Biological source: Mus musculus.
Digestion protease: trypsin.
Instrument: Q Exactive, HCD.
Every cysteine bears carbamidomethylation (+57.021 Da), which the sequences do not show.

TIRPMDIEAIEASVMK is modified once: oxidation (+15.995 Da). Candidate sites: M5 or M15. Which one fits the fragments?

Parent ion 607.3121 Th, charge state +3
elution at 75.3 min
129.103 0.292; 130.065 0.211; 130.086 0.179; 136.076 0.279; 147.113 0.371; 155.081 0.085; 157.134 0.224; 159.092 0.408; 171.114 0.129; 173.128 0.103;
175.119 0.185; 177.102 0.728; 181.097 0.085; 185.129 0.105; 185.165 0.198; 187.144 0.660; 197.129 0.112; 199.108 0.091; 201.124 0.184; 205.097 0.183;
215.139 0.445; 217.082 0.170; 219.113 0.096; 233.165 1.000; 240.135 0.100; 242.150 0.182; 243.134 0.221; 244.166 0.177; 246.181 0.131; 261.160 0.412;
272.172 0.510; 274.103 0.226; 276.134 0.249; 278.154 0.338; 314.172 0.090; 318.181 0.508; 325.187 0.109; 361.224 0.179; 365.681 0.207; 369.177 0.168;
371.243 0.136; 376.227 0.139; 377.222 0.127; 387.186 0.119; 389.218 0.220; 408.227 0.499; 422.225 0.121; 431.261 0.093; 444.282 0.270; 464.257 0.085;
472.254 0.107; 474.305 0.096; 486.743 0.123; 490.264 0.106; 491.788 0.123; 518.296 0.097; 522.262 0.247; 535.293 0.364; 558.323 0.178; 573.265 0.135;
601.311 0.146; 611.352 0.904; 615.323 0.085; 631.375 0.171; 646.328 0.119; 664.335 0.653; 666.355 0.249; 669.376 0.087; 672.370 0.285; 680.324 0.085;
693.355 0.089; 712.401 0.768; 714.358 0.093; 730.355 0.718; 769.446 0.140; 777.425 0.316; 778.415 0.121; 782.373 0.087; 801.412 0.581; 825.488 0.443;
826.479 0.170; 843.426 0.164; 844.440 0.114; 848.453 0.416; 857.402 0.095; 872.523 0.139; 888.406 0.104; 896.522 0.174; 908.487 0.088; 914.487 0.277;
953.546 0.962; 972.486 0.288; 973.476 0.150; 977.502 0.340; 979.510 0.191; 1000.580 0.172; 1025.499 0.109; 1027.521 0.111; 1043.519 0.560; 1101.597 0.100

The modification is placed on M5, which gives TIRPM(+15.99)DIEAIEASVMK. The fragment evidence, y(6)+ at 664.335, b(6)+ at 730.355 and b(9)+ at 1043.519, agrees with M5 but not with M15.

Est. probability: 0.90
Peak annotations: 147.113 y(1)+ | 278.154 y(2)+ | 377.222 y(3)+ | 464.257 y(4)+ | 535.293 y(5)+ | 664.335 y(6)+ | 777.425 y(7)+ | 389.218 y(7)++ | 848.453 y(8)+ | 977.502 y(9)+ | 215.139 b(2)+ | 371.243 b(3)+ | 615.323 b(5)+ | 730.355 b(6)+ | 365.681 b(6)++ | 843.426 b(7)+ | 422.225 b(7)++ | 972.486 b(8)+ | 486.743 b(8)++ | 1043.519 b(9)+ | 522.262 b(9)++ | 129.103 y(1)-H2O+ | 130.086 y(1)-NH3+ | 646.328 y(6)-H2O+ | 197.129 b(2)-H2O+ | 666.355 b(6)-CH4SO+ | 908.487 b(8)-CH4SO+ | 1025.499 b(9)-H2O+ | 187.144 a(2)+ | 601.311 precursor-H2O+++ | 314.172 int(IEA) | 387.186 int(EASV)